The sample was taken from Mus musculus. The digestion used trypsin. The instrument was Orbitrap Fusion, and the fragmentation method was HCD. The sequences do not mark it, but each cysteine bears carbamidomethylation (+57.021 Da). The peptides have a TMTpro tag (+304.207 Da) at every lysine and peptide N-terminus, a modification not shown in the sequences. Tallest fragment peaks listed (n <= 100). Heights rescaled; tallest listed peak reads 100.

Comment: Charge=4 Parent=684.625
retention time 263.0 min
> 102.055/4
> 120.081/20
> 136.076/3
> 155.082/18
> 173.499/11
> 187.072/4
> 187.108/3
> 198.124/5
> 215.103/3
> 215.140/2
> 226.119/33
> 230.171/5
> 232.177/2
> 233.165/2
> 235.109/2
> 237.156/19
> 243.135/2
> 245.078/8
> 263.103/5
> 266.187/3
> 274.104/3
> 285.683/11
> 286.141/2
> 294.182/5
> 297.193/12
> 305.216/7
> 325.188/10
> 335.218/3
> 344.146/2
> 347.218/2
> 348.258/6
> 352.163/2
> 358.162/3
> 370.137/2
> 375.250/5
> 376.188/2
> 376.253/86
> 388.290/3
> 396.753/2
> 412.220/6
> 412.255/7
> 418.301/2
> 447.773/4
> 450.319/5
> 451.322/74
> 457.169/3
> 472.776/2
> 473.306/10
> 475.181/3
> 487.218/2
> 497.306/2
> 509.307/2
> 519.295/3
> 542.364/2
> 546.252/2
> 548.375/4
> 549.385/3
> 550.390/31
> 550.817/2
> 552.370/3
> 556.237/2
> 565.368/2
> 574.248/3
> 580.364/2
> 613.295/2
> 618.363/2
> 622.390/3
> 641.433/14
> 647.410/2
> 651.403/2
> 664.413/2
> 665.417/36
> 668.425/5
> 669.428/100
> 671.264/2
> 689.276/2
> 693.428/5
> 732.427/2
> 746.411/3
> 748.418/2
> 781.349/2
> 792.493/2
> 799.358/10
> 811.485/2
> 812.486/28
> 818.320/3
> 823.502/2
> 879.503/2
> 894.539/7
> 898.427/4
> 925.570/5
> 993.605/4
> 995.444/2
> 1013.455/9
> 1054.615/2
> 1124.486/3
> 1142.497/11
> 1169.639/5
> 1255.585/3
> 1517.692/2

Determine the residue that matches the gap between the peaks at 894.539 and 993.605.
gap=99.066; residue=valine (V); residue mass=99.068

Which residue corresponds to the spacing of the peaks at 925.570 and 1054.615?
The step is 129.045; glutamate (E) has residue mass 129.043 and matches it.

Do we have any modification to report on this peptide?
No, nothing to report.

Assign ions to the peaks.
{"451.322": "y1", "550.390": "y2", "665.417": "y3", "812.486": "y4", "925.570": "y5", "1054.615": "y6", "1169.639": "y7", "376.253": "b1", "473.306": "b2", "669.428": "b4", "823.502": "b6", "894.539": "b7", "993.605": "b8", "647.410": "y3-H2O", "519.295": "y6-NH3²⁺", "348.258": "a1", "542.364": "a3", "641.433": "a4", "155.082": "int PG", "187.072": "int GE", "187.108": "int VS", "215.103": "int VD", "215.140": "int EL-CO", "226.119": "int PGA", "235.109": "int FD-CO", "243.135": "int EL", "245.078": "int DE", "263.103": "int FD", "274.104": "int SGE", "286.141": "int GEV", "294.182": "int PPV", "325.188": "int VPGA", "344.146": "int EVD", "358.162": "int DEL", "376.188": "int LFD", "412.220": "int PGAVS", "102.055": "imm E", "120.081": "imm F", "305.216": "tag ion"}

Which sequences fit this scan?
APPVPGAVSGGSGEVDELFDVK
Certainty: confident

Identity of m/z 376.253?
The signal at m/z 376.253 corresponds to b1, namely the first residue (A), charge 1+.

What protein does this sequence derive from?
Coatomer subunit epsilon (Cope, O89079), residues 2 to 23.

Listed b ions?
b1, b2, b4, b6, b7 and b8.

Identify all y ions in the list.
y1, y2, y3, y4, y5, y6 and y7.